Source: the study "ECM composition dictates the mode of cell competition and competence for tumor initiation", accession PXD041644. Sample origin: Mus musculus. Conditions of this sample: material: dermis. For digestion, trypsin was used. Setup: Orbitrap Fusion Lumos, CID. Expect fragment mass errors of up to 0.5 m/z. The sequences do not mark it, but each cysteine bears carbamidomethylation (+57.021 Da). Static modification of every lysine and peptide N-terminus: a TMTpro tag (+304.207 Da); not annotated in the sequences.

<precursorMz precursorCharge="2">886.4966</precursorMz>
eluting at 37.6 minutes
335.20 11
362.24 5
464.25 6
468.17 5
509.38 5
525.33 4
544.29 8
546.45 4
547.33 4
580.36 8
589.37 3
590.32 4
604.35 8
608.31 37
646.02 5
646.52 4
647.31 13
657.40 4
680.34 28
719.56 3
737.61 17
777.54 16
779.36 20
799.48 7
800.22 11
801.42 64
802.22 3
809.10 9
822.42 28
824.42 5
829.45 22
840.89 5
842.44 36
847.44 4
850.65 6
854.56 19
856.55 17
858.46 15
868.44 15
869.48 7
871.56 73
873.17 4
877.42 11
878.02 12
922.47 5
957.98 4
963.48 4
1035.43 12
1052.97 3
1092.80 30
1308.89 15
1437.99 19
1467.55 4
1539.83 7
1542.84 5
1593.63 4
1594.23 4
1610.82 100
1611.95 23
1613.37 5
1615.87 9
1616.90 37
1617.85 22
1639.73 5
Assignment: KLLESEECR [99%]
PTMs: only the fixed ones
Monoisotopic mass: 1770.9795 Da
Mass error: -0.5 ppm
Residues the ladder does not order: L3-E4, S5-E6
Marked peaks:
335.20 11 y2
362.24 5 unknown
464.25 6 y3
468.17 5 unknown
509.38 5 y8-H2O²⁺
525.33 4 unknown
544.29 8 unknown
546.45 4 unknown
547.33 4 unknown
580.36 8 unknown
589.37 3 unknown
590.32 4 unknown
604.35 8 unknown
608.31 37 unknown
646.02 5 unknown
646.52 4 unknown
647.31 13 unknown
657.40 4 unknown
680.34 28 y5
719.56 3 b7²⁺
737.61 17 b1
777.54 16 unknown
779.36 20 unknown
799.48 7 b8²⁺
800.22 11 unknown
801.42 64 unknown
802.22 3 unknown
809.10 9 unknown
822.42 28 unknown
824.42 5 unknown
829.45 22 unknown
840.89 5 unknown
842.44 36 unknown
847.44 4 unknown
850.65 6 b2
854.56 19 unknown
856.55 17 unknown
858.46 15 unknown
868.44 15 unknown
869.48 7 unknown
871.56 73 unknown
873.17 4 unknown
877.42 11 precursor-H2O²⁺
878.02 12 unknown
922.47 5 y7
957.98 4 unknown
963.48 4 unknown
1035.43 12 y8
1052.97 3 unknown
1092.80 30 b4
1308.89 15 b6
1437.99 19 b7
1467.55 4 unknown
1539.83 7 unknown
1542.84 5 unknown
1593.63 4 unknown
1594.23 4 unknown
1610.82 100 unknown
1611.95 23 unknown
1613.37 5 unknown
1615.87 9 unknown
1616.90 37 unknown
1617.85 22 unknown
1639.73 5 unknown